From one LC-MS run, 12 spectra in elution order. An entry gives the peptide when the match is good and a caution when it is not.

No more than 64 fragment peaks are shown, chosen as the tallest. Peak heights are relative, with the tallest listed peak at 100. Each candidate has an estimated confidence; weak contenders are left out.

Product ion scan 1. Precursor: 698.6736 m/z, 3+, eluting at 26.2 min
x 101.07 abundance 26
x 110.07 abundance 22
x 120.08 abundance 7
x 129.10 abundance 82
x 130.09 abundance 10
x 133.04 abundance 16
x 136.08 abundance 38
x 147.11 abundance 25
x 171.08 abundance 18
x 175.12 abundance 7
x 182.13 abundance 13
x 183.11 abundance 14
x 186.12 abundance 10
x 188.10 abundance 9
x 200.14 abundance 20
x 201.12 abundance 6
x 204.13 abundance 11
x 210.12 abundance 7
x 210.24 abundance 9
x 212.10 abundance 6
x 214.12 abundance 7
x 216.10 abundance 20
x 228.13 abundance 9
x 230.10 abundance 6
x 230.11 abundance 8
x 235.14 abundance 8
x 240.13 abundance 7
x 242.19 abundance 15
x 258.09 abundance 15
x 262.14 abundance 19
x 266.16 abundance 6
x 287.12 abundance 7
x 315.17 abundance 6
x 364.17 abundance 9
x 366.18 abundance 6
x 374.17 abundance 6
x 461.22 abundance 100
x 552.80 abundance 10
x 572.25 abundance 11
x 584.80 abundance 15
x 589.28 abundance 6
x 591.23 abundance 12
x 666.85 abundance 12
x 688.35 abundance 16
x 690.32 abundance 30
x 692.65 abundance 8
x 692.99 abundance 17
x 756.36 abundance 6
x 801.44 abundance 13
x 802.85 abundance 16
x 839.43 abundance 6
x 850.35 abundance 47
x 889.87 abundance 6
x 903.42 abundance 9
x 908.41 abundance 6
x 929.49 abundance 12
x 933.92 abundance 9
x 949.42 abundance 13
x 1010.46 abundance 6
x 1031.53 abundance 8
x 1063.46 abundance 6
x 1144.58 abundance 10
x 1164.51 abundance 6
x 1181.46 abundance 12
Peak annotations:
* 461.22 = y(4)
* 129.10 = y(1)-18
* 850.35 = y(7)
* 690.32 = y(6)
* 101.07 = imm(Q)
* 147.11 = y(1)
* 688.35 = b(6)
* 133.04 = imm(C(cam))
* 242.19 = b(2)
* 949.42 = y(8)
* 801.44 = b(7)
* 929.49 = b(8)
* 204.13 = y(2)
* 572.25 = y(5)-17
* 186.12 = y(2)-18
* 1144.58 = b(10)
* 130.09 = y(1)-17
* 364.17 = y(3)
* 315.17 = TNV internal
* 589.28 = y(5)
* 1164.51 = y(10)
* 1063.46 = y(9)
Possible identities:
  LKTTEDLQTNVC[+57.0215]TQPC[+57.0215]GK isolated at M+1 (very high)
Modified residues: carbamidomethylation on C12 and carbamidomethylation on C16
Molecular formula: C85H145N25O32S2

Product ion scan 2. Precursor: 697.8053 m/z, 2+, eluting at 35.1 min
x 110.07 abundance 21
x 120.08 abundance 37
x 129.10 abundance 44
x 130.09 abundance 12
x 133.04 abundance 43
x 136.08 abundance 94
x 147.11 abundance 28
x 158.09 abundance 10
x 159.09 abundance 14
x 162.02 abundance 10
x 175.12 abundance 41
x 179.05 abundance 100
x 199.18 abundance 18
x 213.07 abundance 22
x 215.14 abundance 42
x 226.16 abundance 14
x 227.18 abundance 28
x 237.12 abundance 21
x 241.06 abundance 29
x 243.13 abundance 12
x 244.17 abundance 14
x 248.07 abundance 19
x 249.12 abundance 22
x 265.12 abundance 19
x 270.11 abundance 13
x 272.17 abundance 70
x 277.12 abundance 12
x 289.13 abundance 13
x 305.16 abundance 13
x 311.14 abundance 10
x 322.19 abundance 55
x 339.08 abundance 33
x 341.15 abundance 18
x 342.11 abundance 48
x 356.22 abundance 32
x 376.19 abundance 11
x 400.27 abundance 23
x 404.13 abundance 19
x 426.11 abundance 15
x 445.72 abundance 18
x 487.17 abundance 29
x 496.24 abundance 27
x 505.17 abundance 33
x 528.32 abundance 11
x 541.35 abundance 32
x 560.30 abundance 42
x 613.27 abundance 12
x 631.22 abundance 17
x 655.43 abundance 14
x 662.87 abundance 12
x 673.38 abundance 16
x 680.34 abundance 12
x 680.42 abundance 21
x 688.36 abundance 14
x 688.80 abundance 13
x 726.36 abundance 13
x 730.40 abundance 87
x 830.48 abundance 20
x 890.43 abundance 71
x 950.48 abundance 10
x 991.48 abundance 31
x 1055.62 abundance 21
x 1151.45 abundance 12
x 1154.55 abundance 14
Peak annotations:
* 136.08 = imm(Y)
* 730.40 = y(6)
* 890.43 = y(7)
* 272.17 = y(2)
* 133.04 = imm(C(cam))
* 560.30 = y(4)
* 175.12 = y(1)
* 505.17 = b(4)
* 991.48 = y(8)
* 241.06 = b(2)
* 487.17 = b(4)-18
* 496.24 = y(8)^2+
* 400.27 = y(3)
* 213.07 = a(2)
* 237.12 = YT-28 internal
* 265.12 = YT internal
* 404.13 = b(3)
* 445.72 = y(7)^2+
* 673.38 = y(5)
* 1154.55 = y(9)
* 226.16 = KP internal
* 289.13 = C[+57.0215]K internal
* 688.80 = prec-18^2+
* 158.09 = y(1)-17
Possible identities:
  C[+39.9949]PYTC[+57.0215]GLC[+57.0215]KPR (moderate)

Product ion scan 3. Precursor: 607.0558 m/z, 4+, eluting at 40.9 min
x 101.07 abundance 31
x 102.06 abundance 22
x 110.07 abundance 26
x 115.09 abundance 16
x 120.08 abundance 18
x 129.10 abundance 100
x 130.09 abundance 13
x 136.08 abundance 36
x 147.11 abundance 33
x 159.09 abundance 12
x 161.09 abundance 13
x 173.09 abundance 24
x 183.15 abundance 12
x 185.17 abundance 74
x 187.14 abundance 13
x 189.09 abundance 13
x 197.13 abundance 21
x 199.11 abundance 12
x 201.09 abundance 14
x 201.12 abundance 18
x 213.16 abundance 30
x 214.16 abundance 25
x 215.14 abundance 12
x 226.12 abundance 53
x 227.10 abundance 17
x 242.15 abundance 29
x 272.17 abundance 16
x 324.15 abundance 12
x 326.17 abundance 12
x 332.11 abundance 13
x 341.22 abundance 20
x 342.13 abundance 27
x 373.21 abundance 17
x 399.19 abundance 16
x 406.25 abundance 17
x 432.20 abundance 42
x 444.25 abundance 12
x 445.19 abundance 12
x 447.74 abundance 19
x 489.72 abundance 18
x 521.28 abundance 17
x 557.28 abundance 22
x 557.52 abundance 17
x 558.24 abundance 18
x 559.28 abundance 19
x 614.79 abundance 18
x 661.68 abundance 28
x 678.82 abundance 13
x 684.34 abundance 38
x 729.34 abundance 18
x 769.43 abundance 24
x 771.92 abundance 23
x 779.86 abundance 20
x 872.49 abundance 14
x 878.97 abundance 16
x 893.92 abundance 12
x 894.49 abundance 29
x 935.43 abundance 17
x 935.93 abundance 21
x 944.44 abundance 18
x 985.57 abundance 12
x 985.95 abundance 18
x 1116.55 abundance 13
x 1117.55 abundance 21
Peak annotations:
* 129.10 = y(1)-18
* 185.17 = a(2)
* 684.34 = y(5)
* 136.08 = imm(Y)
* 147.11 = y(1)
* 101.07 = imm(Q)
* 213.16 = b(2)
* 102.06 = imm(E)
* 935.93 = y(16)^2+ iso1
* 341.22 = b(3)
* 447.74 = y(7)^2+
* 985.95 = y(17)^2+
* 406.25 = y(3)
* 935.43 = y(16)^2+
* 521.28 = y(4)
* 130.09 = y(1)-17
* 326.17 = DPL internal
Possible identities:
  VLQLTSTEENKGDDPLYDMKK isolated at M+1 (very high)
Modified residues: none
Molecular formula: C104H170N26O38S

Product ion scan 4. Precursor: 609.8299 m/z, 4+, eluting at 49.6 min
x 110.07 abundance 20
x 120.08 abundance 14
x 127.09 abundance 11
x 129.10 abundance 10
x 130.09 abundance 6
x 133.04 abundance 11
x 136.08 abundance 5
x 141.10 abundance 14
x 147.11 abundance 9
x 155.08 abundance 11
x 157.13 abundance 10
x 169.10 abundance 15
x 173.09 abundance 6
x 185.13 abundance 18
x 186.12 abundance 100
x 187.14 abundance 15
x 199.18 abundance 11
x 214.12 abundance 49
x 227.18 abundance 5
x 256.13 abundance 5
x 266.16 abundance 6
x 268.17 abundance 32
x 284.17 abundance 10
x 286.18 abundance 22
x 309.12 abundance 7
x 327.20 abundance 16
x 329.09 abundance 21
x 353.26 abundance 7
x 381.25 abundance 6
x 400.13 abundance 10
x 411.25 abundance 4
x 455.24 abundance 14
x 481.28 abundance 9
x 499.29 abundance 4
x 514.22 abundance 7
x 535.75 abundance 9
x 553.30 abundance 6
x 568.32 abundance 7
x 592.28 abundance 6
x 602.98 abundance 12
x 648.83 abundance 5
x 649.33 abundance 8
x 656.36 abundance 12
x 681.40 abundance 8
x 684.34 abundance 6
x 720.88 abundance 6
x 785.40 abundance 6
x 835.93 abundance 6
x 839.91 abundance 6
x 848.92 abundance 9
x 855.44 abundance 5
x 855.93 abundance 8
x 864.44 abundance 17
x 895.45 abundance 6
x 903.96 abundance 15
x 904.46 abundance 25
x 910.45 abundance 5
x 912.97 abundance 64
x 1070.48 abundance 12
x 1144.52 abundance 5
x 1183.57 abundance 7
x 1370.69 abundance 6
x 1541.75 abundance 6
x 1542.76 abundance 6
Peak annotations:
* 186.12 = a(2)
* 912.97 = y(16)^2+
* 214.12 = b(2)
* 268.17 = IPG internal
* 904.46 = y(16)-17^2+
* 286.18 = IAT internal
* 110.07 = imm(H)
* 185.13 = IA internal
* 864.44 = y(15)^2+
* 327.20 = b(3)
* 903.96 = y(16)-18^2+
* 455.24 = y(4)
* 656.36 = y(11)^2+
* 155.08 = PG internal
* 127.09 = PG-28 internal
* 199.18 = LI-28 internal
* 284.17 = y(2)
* 129.10 = y(1)-18
* 157.13 = IA-28 internal
* 481.28 = b(5)-18
* 147.11 = y(1)
* 855.93 = y(15)-17^2+
* 681.40 = y(6)
* 568.32 = y(5)
* 514.22 = PGSE[+14.0157]E internal
* 720.88 = y(12)^2+
* 266.16 = y(2)-18
* 173.09 = AT internal
* 835.93 = y(14)^2+
* 130.09 = y(1)-17
* 855.44 = y(15)-18^2+
* 227.18 = LI internal
* 136.08 = imm(Y)
* 499.29 = b(5)
Possible identities:
  NVIATIPGSE[+14.0157]EPDRYVLIGNHK (moderate)

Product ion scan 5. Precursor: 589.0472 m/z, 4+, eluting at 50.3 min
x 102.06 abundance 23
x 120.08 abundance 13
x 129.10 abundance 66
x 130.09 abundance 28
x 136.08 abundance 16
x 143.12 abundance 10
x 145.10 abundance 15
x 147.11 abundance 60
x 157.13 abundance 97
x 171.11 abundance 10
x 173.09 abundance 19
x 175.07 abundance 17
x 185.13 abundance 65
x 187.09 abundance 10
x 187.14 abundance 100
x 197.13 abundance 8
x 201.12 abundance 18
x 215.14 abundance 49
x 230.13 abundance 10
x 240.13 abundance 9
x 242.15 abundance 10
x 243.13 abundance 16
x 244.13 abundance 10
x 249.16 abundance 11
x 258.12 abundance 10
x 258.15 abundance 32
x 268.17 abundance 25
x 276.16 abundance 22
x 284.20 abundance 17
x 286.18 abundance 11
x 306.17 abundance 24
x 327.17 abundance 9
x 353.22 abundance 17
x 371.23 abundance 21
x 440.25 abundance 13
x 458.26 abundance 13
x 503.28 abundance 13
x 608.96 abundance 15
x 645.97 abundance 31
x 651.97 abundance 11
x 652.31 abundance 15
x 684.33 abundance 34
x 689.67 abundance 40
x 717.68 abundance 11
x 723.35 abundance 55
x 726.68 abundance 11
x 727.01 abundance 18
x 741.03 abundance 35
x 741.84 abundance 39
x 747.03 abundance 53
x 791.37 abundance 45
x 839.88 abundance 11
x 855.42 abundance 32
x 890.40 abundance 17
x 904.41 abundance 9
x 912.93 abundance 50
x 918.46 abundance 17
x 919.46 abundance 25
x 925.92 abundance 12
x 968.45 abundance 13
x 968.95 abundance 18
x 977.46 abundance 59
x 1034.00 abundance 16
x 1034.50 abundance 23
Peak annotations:
* 187.14 = TL-28 internal
* 157.13 = a(2)
* 129.10 = y(1)-18
* 185.13 = b(2)
* 147.11 = y(1)
* 977.46 = y(16)^2+
* 723.35 = y(18)^3+
* 747.03 = y(19)^3+
* 912.93 = y(15)^2+
* 215.14 = TL internal
* 791.37 = y(13)^2+
* 689.67 = y(17)^3+
* 741.84 = y(12)^2+
* 684.33 = y(11)^2+
* 258.15 = y(2)-18
* 855.42 = y(14)^2+
* 130.09 = y(1)-17
* 268.17 = b(3)-18
* 1034.50 = y(17)^2+ iso1
* 102.06 = imm(E)
* 276.16 = y(2)
* 371.23 = y(3)-18
* 173.09 = AT internal
* 968.95 = y(16)-18^2+ iso1
* 1034.00 = y(17)^2+
* 243.13 = LE internal
* 136.08 = imm(Y)
* 145.10 = AT-28 internal
* 652.31 = y(16)^3+ iso1
* 608.96 = y(15)^3+
* 968.45 = y(16)-18^2+
* 503.28 = y(4)
* 651.97 = y(16)^3+
* 286.18 = b(3)
* 244.13 = DK internal
* 904.41 = y(15)-17^2+
* 197.13 = TL-18 internal
Possible identities:
  IATLEDKVDSYREEAENLEK isolated at M+1 (very high)
Modified residues: none
Molecular formula: C100H162N26O39

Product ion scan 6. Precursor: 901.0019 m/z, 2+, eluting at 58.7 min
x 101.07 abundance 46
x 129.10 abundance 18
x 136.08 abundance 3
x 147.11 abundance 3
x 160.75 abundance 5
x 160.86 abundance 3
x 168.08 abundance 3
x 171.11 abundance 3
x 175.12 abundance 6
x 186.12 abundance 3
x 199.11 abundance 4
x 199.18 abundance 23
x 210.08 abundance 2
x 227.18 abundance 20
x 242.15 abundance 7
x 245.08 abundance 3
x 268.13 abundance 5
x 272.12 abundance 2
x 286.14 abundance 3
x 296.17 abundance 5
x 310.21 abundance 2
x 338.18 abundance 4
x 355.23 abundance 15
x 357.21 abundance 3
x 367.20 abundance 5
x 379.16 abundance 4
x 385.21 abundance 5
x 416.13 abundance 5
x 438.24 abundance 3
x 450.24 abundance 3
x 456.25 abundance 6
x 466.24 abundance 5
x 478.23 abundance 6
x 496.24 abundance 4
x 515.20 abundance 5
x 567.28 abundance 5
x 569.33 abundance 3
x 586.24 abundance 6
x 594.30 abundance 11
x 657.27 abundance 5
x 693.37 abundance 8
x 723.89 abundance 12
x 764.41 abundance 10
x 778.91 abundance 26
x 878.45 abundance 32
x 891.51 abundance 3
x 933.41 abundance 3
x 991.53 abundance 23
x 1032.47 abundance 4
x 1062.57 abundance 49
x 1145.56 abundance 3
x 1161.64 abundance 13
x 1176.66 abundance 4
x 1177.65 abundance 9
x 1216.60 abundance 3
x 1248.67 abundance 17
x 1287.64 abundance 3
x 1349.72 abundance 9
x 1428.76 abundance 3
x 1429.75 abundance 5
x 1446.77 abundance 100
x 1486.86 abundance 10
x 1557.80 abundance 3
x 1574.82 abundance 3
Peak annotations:
* 1446.77 = y(13)
* 1062.57 = y(9)
* 101.07 = imm(Q)
* 878.45 = y(7)
* 778.91 = y(14)-18^2+
* 199.18 = a(2)
* 991.53 = y(8)
* 227.18 = b(2)
* 1248.67 = y(11)
* 355.23 = b(3)
* 1161.64 = y(10)
* 723.89 = y(13)^2+
* 594.30 = y(4)
* 764.41 = y(6)
* 1349.72 = y(12)
* 693.37 = y(5)
* 242.15 = LQ internal
* 456.25 = PTSVA internal
* 175.12 = y(1)
* 268.13 = PTS-18 internal
* 466.24 = y(3)
* 1429.75 = y(13)-17
* 385.21 = PTSV internal
* 199.11 = PT internal
* 338.18 = y(2)
* 569.33 = PTSVAI internal
* 1428.76 = y(13)-18
* 171.11 = VA internal
* 1557.80 = y(14)-17
* 286.14 = PTS internal
* 1574.82 = y(14)
* 136.08 = imm(Y)
Possible identities:
  LLQPTSVAINAVQQYR (moderate)

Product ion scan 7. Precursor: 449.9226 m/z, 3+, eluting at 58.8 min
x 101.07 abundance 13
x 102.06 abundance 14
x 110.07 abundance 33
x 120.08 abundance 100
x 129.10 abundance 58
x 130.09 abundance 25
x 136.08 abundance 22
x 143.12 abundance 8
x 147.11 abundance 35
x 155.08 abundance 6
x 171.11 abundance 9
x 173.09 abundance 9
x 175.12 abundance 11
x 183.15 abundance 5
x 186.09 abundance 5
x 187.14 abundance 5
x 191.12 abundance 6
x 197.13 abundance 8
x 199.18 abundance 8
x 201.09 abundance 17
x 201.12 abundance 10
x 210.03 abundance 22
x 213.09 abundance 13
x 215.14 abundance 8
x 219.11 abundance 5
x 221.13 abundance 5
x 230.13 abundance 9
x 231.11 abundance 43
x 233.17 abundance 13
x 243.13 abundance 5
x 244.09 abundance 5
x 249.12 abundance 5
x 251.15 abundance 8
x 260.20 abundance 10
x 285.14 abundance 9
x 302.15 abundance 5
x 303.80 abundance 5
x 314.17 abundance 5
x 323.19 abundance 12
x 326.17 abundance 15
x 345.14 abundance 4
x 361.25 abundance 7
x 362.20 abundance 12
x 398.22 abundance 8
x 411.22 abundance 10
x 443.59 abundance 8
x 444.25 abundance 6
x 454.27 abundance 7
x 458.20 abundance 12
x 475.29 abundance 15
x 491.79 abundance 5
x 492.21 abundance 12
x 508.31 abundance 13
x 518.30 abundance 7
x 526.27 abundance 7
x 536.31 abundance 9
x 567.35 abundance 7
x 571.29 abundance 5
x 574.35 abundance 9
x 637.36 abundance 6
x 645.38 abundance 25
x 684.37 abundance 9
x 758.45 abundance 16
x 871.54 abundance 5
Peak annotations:
* 120.08 = imm(F)
* 129.10 = y(1)-18
* 231.11 = FT-18 internal
* 147.11 = y(1)
* 110.07 = imm(H)
* 645.38 = y(5)
* 130.09 = y(1)-17
* 201.09 = AE internal
* 758.45 = y(6)
* 102.06 = imm(E)
* 508.31 = y(4)
* 101.07 = a(1)
* 458.20 = b(4)-18
* 323.19 = y(5)^2+
* 411.22 = b(7)-18^2+
* 260.20 = y(2)
* 684.37 = b(6)-18
* 536.31 = y(9)^2+
* 173.09 = AE-28 internal
* 285.14 = HF internal
* 251.15 = LH internal
* 197.13 = TL-18 internal
* 398.22 = LHF internal
* 215.14 = TL internal
* 443.59 = prec-18^3+
* 361.25 = y(3)
* 191.12 = FA-28 internal
* 243.13 = EI internal
* 571.29 = b(5)-18
* 187.14 = TL-28 internal
* 249.12 = FT internal
* 491.79 = y(8)-18^2+
* 314.17 = AEI internal
* 871.54 = y(7)
* 219.11 = FA internal
* 221.13 = FT-28 internal
Possible identities:
  QFAEILHFTLK isolated at M+1 (very high)
Modified residues: none
Molecular formula: C65H99N15O16

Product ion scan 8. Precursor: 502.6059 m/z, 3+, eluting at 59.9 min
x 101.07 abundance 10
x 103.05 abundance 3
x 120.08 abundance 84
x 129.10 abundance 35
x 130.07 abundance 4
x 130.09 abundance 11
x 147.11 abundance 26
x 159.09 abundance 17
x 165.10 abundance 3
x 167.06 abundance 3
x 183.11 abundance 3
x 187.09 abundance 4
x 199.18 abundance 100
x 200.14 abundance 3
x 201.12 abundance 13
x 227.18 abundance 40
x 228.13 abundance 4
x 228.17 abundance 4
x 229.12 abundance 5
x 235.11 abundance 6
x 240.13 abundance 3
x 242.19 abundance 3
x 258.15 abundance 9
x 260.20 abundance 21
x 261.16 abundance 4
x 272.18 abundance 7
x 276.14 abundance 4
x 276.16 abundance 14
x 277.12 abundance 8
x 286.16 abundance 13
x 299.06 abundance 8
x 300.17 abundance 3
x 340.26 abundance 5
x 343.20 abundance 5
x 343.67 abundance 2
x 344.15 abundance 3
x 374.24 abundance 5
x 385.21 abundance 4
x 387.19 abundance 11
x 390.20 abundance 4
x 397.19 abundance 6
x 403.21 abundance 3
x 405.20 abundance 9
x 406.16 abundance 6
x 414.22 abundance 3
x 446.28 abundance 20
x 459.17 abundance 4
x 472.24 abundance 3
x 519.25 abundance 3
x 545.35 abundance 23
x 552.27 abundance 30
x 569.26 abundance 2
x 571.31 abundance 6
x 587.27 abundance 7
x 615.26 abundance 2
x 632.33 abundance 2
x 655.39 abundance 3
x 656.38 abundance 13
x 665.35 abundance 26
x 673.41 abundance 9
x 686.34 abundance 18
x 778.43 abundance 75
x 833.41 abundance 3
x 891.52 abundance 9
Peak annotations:
* 120.08 = imm(F)
* 129.10 = y(1)-18
* 147.11 = y(1)
* 545.35 = y(4)
* 260.20 = y(2)
* 446.28 = y(3)
* 686.34 = b(6)
* 159.09 = imm(W)
* 656.38 = y(5)-17
* 286.16 = b(5)^2+
* 130.09 = y(1)-17
* 101.07 = imm(Q)
* 673.41 = y(5)
* 571.31 = b(5)
* 343.20 = b(3)
* 459.17 = DLDD internal
* 228.17 = b(2)
* 414.22 = QVW internal
* 833.41 = b(7)
* 472.24 = KDLD internal
* 344.15 = DLD internal
* 242.19 = y(2)-18
* 343.67 = b(6)^2+
Possible identities:
  VKDLDDFQVWLK (very high)
Modified residues: none
Molecular formula: C71H108N16O20
Specificity: one end was not made by the enzyme

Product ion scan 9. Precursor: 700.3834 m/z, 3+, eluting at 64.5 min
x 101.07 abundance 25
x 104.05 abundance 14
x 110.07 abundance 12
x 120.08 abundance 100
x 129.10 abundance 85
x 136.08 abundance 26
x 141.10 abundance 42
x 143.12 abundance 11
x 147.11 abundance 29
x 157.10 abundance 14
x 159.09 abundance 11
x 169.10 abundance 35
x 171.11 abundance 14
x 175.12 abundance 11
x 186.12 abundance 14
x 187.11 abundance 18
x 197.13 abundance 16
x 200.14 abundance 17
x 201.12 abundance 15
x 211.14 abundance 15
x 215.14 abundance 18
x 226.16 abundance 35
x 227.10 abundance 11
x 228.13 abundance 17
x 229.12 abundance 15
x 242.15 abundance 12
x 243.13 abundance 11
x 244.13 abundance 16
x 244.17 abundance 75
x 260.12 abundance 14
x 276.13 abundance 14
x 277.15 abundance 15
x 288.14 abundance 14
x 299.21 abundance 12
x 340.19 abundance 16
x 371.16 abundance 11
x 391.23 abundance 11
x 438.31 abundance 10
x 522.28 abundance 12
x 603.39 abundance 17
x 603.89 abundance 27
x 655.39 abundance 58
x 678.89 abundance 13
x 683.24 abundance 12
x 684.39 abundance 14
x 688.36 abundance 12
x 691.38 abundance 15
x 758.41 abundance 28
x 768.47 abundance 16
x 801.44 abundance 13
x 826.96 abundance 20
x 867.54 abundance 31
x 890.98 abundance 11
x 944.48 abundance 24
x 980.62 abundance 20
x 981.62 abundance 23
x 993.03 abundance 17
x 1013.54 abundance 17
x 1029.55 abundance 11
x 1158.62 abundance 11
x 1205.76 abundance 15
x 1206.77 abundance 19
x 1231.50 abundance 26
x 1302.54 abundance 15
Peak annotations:
* 120.08 = imm(F)
* 655.39 = y(6)
* 867.54 = y(8)
* 603.89 = y(11)^2+ iso1
* 981.62 = y(9) iso1
* 980.62 = y(9)
* 1206.77 = y(11) iso1
* 993.03 = y(18)^2+
* 603.39 = y(11)^2+
* 768.47 = y(7)
* 1205.76 = y(11)
* 171.11 = b(2)
* 890.98 = y(16)^2+
* 175.12 = y(1)
* 143.12 = a(2)
* 438.31 = PKIV internal
Possible identities:
  LGFQ[+0.9840]SEDDPKIVLPNIVGR isolated at M+1 (low)
  LGFQSEDDPKIVLPNIVGR isolated at M+2 (very low)
Either deamidation, or the instrument picked a heavier isotope.

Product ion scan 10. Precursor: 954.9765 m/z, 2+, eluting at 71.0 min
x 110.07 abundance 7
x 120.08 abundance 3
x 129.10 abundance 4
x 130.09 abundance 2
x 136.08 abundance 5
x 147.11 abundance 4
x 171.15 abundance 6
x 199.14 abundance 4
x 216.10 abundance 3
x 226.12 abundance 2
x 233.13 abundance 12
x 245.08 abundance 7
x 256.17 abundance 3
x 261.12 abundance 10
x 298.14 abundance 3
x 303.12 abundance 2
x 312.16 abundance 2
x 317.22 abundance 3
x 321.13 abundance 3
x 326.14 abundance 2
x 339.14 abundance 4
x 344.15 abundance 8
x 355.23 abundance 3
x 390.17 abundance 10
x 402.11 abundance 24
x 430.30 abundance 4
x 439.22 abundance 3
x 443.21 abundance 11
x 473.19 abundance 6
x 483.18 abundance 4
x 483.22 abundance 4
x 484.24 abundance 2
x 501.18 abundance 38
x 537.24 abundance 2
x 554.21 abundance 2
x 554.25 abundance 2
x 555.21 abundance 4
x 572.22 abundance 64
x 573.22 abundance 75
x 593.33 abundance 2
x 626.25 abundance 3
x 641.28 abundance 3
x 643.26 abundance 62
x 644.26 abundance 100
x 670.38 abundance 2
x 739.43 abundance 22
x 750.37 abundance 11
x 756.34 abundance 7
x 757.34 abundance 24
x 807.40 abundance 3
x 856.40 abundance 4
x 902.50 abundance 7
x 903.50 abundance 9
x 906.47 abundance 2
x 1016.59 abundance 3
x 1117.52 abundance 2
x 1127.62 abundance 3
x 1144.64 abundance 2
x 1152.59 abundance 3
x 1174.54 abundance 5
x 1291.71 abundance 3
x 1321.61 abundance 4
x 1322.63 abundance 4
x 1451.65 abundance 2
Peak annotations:
* 739.43 = y(7)
* 903.50 = y(8) iso1
* 902.50 = y(8)
* 136.08 = imm(Y)
* 147.11 = y(1)
* 129.10 = y(1)-18
* 430.30 = y(4)
* 120.08 = imm(F)
* 317.22 = y(3)
* 130.09 = y(1)-17
Possible identities:
  DTGENTFQIYPPDIGIK isolated at M+1 (low)
  DTGENTFQ[+0.9840]IYPPDIGIK (very low)
Either deamidation, or the instrument picked a heavier isotope.

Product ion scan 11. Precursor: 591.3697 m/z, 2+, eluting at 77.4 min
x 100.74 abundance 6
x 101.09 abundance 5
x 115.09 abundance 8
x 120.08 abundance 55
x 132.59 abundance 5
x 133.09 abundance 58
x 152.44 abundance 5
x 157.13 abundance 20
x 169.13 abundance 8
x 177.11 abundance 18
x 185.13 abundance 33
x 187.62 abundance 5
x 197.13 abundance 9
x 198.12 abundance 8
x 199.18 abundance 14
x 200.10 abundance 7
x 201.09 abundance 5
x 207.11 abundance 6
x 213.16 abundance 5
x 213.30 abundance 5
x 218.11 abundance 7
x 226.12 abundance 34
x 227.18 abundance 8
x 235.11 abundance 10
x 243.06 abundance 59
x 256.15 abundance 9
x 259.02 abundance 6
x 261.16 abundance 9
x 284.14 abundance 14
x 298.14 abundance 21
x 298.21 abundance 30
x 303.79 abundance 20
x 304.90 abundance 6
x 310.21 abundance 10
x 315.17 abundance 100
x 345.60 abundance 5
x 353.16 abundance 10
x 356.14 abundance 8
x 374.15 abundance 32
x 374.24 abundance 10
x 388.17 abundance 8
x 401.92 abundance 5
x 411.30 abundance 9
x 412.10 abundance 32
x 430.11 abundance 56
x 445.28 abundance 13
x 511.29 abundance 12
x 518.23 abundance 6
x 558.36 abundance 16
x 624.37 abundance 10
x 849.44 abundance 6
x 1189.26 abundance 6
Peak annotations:
* 315.17 = y(3)
* 120.08 = imm(F)
* 185.13 = b(2)
* 298.21 = b(3)
* 298.14 = y(3)-17
* 157.13 = a(2)
* 558.36 = b(5)
* 511.29 = y(5)
* 374.24 = IIF internal
* 310.21 = IPV internal
* 624.37 = y(6)
* 411.30 = b(4)
* 218.11 = y(2)
* 200.10 = y(2)-18
* 201.09 = y(2)-17
Possible identities:
  AIIIFIPVPQA (very high)
Modified residues: none
Molecular formula: C59H96N12O13
Specificity: one end was not made by the enzyme

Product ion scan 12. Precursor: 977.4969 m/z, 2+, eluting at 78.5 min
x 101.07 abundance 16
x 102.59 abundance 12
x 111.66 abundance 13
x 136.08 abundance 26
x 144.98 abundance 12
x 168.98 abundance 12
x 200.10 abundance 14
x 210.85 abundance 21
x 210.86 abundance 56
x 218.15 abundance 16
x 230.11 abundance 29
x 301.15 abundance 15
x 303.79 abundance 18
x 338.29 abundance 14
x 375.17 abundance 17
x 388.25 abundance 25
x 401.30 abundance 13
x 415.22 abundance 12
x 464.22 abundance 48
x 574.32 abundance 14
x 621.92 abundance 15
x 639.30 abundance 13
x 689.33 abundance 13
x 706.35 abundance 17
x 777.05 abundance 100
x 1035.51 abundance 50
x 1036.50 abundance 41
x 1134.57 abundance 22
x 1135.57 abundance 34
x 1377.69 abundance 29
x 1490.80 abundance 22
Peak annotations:
* 464.22 = b(4)
* 1036.50 = y(10)
* 1135.57 = y(11)
* 1377.69 = y(13)
* 136.08 = imm(Y)
* 388.25 = y(4)
* 1490.80 = y(14)
* 706.35 = b(6)
* 375.17 = b(3)-18
* 218.15 = y(2)
* 101.07 = imm(Q)
* 301.15 = TQA internal
* 574.32 = y(6)
* 689.33 = y(7)
Possible identities:
  YTQALELVFEAN[+0.9840]GEAVAK (high)
Modified residues: deamidation on N12
Molecular formula: C88H136N20O30

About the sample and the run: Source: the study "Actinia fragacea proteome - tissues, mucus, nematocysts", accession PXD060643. The specimen is from Actinia fragacea. Experimental condition: extract: SDT buffer protein extract, trypsin digest. Proteins were proteolysed with trypsin. Fragment spectra were generated by HCD and measured on Q Exactive HF.